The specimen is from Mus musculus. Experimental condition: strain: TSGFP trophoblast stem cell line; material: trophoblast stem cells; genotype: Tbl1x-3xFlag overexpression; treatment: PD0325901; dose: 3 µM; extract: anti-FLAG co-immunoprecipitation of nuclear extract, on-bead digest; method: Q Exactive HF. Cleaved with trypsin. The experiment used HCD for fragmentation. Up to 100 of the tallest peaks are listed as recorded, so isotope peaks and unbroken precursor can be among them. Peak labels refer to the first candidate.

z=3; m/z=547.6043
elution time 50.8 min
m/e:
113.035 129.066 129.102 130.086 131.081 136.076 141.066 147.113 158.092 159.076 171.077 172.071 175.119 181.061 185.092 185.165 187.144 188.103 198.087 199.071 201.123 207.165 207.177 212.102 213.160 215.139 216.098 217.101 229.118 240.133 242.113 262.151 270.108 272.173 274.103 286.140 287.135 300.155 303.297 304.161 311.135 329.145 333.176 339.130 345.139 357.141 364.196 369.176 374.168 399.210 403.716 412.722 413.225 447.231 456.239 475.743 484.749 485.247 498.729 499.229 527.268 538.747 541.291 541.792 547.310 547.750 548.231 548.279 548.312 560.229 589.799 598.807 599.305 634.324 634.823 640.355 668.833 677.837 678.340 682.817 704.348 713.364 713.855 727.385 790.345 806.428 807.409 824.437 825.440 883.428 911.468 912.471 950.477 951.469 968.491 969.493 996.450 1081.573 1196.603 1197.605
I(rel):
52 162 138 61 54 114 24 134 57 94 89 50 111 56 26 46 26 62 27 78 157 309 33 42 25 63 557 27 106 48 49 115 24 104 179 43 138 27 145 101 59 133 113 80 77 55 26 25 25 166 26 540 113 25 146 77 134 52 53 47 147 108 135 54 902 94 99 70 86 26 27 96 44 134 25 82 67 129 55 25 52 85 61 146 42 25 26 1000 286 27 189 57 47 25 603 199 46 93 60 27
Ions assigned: y1 +R 175.119; y2 +S 262.151; y3 +H 399.210; y4 +Q 527.268; y5 +L 640.355; y6 +S 727.385; y6 2+ 364.196; y7 +P 824.437; y7 2+ 412.722; y8 +S 911.468; y8 2+ 456.239; y9 +G 968.491; y9 2+ 484.749; y10 +L 1081.573; y10 2+ 541.291; y11 +D 1196.603; y11 2+ 598.807; y12 2+ +A 634.324; y13 2+ +S 677.837; y14 2+ +A 713.364; b2 +TN 216.098; b3 +A 287.135; b4 +S 374.168; b6 +AD 560.229; y1-NH3 158.092; y7-H2O 806.428; y7-NH3 807.409; y7-H2O 2+ 403.716; y8-H2O 2+ 447.231; y9-H2O 950.477; y9-NH3 951.469; y9-H2O 2+ 475.743; y11-H2O 2+ 589.799; y13-H2O 2+ 668.833; y14-H2O 2+ 704.348; b2-H2O 198.087; b2-NH3 199.071; b3-NH3 270.108; b4-NH3 357.141; a2 188.103; int. AS-CO 131.081; int. AS-H2O 141.066; int. AS 159.076; int. SP 185.092; int. SL 201.123; int. DL 229.118; int. GSP 242.113; int. SAD 274.103; int. DLG 286.140; int. ADL 300.155; int. GSPS 329.145; int. ASAD 345.139; b2 13C 217.101; y7 2+ 13C 413.225; y9 2+ 13C 485.247; y10 2+ 13C 541.792; y11 2+ 13C 599.305; y12 2+ 13C 634.823; y13 2+ 13C 678.340; y7 13C 825.440; y8 13C 912.471; y9 13C 969.493; y11 13C 1197.605
Candidate peptides:
1. TNASADLGSPSLQHSR, 0.99
Elemental formula: C66H109N23O26
Precursor mass error: -0.2 ppm
Matched intensity: 67%
Bond coverage: 14 of 15
Source protein: E3 ubiquitin-protein ligase TRIP12 (Trip12, G5E870)
Precursor neutral mass: 1639.791 Da
Termini: one end was not made by the enzyme